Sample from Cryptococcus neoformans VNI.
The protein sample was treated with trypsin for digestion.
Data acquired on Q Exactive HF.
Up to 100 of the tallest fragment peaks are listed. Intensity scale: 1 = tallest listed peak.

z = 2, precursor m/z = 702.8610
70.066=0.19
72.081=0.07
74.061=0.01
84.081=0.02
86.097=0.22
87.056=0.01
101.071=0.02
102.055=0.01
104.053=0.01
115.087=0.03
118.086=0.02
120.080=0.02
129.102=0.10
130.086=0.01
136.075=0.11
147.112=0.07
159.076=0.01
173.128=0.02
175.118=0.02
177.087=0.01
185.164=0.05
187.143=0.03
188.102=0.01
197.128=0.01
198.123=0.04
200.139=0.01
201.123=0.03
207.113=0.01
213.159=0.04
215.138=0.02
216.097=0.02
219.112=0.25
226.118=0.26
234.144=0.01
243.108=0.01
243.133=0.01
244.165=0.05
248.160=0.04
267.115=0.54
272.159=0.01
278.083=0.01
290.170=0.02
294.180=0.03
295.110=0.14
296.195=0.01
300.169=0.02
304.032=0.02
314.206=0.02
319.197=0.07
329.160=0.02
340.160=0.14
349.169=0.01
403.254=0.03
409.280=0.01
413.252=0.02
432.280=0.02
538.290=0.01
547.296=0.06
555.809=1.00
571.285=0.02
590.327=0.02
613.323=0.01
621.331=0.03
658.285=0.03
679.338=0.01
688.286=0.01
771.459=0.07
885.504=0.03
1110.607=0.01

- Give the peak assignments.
  147.112 (y1+ +K); 248.160 (y2+ +T); 319.197 (y3+ +A); 432.280 (y4+ +I); 771.459 (y7+ +PEL); 885.504 (y8+ +N); 1110.607 (y10+ +PQ); 555.809 (y10++); 621.331 (y11++ +M); 295.110 (b2+ +YM); 129.102 (y1-H2O+); 130.086 (y1-NH3+); 547.296 (y10-NH3++); 267.115 (a2+); 198.123 (int PQ-CO); 215.138 (int EL-CO); 226.118 (int PQ); 243.108 (int QN); 243.133 (int EL); 340.160 (int PQN); 679.338 (int PQNPEL); 70.066 (imm(P)); 74.061 (imm(T)); 84.081 (imm(K-NH3)); 86.097 (imm(L/I)); 87.056 (imm(N)); 101.071 (imm(Q)); 102.055 (imm(E)); 104.053 (imm(M)); 136.075 (imm(Y))

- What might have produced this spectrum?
  YMPQNPELIATK, confident

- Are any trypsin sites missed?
  There are none.

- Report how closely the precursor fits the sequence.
  The m/z calculates to 702.8632, so the error is -3.2 ppm.

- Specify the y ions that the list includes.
  y1, y2, y3, y4, y7, y8, y10 and y11.

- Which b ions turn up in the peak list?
  b2.